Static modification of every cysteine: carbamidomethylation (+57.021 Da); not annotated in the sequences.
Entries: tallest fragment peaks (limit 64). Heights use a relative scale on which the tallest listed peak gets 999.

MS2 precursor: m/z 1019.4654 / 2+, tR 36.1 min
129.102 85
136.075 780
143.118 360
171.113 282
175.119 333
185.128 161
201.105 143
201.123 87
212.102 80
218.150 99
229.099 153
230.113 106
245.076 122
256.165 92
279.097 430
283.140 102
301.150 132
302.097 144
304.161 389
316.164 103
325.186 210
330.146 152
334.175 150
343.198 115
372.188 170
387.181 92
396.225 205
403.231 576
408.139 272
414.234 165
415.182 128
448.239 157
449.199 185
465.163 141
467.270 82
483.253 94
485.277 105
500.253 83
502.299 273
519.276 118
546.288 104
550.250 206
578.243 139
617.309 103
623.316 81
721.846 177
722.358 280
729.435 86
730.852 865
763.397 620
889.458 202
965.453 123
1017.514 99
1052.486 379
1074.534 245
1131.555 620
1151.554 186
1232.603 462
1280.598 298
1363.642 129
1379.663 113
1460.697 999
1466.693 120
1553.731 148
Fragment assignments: 136.075 is Imm-Y; 143.118 is a2; 171.113 is b2; 175.119 is y1; 201.105 is int PM-CO; 229.099 is int PM; 245.076 is int DE; 279.097 is int YD; 304.161 is y2; 316.164 is b3-H2O; 330.146 is int PMT; 334.175 is b3; 403.231 is y3; 408.139 is int YDE; 449.199 is b4; 502.299 is y4; 550.250 is a5; 578.243 is b5; 721.846 is y13-H2O²⁺; 730.852 is y13²⁺; 889.458 is y7; 1017.514 is y8; 1074.534 is y9; 1131.555 is y10; 1232.603 is y11; 1363.642 is y12; 1460.697 is y13
Peptide call: GIYDEPMTGGQCNLVVER (highly likely)
Modified residues: only the fixed ones; Elemental formula: C85H136N24O30S2; Monoisotopic mass: 2036.9296 Da; Mass error: -6.5 ppm; Matched intensity: 61%; From protein: Profilin-2 (PRF2, Q42418); Protein positions: 104-121; Observed mass: 2036.916 Da; Peptide ends: one end was not made by the enzyme

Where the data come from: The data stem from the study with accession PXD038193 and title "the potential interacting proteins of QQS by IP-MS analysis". Species of origin: Arabidopsis thaliana. Sample details: material: anthers; time: flower stage 12-15; genotype: wild type; extract: anti-FLAG immunoprecipitation. Peptides were generated by digestion with trypsin. Acquisition: HCD on LTQ.